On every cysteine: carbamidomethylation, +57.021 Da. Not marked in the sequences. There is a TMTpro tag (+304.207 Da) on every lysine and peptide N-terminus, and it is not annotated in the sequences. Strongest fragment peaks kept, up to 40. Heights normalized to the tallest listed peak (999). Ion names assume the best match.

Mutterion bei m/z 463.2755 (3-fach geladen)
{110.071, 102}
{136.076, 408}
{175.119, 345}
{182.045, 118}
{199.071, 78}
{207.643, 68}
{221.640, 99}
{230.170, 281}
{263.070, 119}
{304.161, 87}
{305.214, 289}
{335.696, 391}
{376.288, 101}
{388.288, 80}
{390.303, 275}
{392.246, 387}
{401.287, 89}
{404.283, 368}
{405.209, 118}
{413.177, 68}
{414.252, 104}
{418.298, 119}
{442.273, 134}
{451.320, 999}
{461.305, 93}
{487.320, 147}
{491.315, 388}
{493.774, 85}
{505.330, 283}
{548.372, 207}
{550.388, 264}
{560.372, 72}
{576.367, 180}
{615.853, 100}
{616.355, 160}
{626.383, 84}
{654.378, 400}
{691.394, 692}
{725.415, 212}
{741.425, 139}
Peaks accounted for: intact tag 305.214; a1 376.288; b1 404.283; y1 451.320; b2-H2O 487.320; b2 505.330; a3 548.372; y2 550.388; b3 576.367; b4 691.394
Assignment: VTADM[+15.9949]VK - 0.99
Modified residues: oxidation on M5
Theoretical neutral mass: 1386.8038 Da
Matched intensity: 40%
Bond coverage: 6 of 6
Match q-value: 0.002
Source protein: Laminin subunit beta-1 (LAMB1, P07942)
Location: 1590-1596
Species: Homo sapiens

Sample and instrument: The origin of the sample is Homo sapiens. Digest: trypsin. Spectra were recorded on Orbitrap Exploris 480 using HCD fragmentation.